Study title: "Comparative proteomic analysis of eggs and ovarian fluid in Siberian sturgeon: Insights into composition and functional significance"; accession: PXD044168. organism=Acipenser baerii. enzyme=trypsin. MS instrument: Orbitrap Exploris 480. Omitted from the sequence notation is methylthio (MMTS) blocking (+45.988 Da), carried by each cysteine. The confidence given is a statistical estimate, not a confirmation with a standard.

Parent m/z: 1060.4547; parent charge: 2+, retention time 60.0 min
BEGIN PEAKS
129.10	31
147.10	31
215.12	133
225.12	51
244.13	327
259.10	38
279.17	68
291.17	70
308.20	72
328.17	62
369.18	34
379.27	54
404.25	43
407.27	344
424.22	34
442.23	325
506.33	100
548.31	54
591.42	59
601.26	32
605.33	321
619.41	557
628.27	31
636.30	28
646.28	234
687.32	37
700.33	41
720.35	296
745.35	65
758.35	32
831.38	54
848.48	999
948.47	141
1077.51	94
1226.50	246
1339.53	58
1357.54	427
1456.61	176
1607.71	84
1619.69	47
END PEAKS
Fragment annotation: 291.17 [y3] | 404.25 [y4] | 548.31 [y6] | 605.33 [y7] | 720.35 [y8] | 948.47 [y10] | 1077.51 [y11] | 1226.50 [y12] | 1357.54 [y13] | 1456.61 [y14] | 1619.69 [y15] | 129.10 [y1-18] | 1339.53 [y13-18] | 225.12 [b2-18] | 369.18 [b4-18] | 646.28 [b6-18] | 745.35 [b7-18] | 259.10 [int. GSN]
Putative peptide: ELGSNYVMCEVEN(+0.98)GGSLGSK (99%)
Chemical formula: C86H138N22O34S3
Monoisotopic mass: 2118.8908 Da
Share of listed intensity explained: 41%
Cleavages seen: 11 of 19